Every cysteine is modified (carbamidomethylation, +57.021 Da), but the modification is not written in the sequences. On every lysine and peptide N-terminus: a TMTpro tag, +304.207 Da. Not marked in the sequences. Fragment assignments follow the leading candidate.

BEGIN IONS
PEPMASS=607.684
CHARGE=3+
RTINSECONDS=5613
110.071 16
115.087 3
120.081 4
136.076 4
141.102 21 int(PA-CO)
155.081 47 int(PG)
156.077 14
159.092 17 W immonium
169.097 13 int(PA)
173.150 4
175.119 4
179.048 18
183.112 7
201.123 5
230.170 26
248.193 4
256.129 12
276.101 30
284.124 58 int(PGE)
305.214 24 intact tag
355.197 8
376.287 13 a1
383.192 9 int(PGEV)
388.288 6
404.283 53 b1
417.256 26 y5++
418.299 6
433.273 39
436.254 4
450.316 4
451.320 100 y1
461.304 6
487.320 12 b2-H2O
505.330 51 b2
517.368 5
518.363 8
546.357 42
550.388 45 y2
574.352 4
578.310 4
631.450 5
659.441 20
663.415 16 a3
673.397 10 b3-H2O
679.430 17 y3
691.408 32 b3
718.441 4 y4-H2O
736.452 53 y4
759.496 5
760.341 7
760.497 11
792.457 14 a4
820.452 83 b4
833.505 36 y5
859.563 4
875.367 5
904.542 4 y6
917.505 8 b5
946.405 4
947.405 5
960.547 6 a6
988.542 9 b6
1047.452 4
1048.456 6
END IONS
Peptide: VTWEPAPGEVK
Confidence in the match: firm
Elemental formula: C72[13C]14H135N15[15N]4O23
Backbone bonds with an ion: 10 of 10
Species: Homo sapiens
Stretches of unproven order: none

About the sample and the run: Sample source (organism): Homo sapiens. enzyme=trypsin. Acquired on Orbitrap Exploris 480 with HCD.